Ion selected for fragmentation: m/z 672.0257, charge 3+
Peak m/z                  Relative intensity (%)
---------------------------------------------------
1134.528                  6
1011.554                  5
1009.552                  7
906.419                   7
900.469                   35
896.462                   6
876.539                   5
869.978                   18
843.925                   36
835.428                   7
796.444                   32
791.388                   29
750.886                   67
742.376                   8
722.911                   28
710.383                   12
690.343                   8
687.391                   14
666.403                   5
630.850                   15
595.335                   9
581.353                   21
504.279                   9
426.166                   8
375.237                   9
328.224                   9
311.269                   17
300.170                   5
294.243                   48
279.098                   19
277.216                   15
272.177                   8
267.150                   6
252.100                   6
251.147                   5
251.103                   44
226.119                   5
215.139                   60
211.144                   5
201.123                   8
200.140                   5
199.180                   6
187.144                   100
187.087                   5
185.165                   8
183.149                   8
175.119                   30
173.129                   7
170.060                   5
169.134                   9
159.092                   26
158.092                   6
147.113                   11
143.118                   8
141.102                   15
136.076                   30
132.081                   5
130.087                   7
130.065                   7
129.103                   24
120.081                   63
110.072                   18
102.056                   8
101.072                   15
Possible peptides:
1) TLLWPLRDLDTGEEVTR (prob. 99%)
PTMs: none
Calculated mass: 2013.0531 Da
Error: +1.1 ppm
Share of listed intensity explained: 46%
Marked peaks: 102.056 = immonium E, 158.092 = y1-NH3+, 159.092 = immonium W, 173.129 = internal-VT-CO, 175.119 = y1+, 183.149 = internal-PL-CO, 187.144 = a2+, 201.123 = internal-VT, 211.144 = internal-PL, 215.139 = b2+, 272.177 = internal-LW-CO, 300.170 = internal-LW, 328.224 = b3+, 375.237 = y3+, 504.279 = y4+, 690.343 = y6+, 710.383 = internal-PLRDLD, 742.376 = y13-NH3++, 750.886 = y13++, 791.388 = y7+, 843.925 = y14++, 900.469 = y15++, 906.419 = y8+, 1134.528 = y10+

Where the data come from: The material is from Homo sapiens. Conditions of this sample: material: peripheral blood mononuclear cells; treatment: inflammatory stimulation plus dexamethasone; extract: cytoplasmic proteins. Ions fragmented via HCD.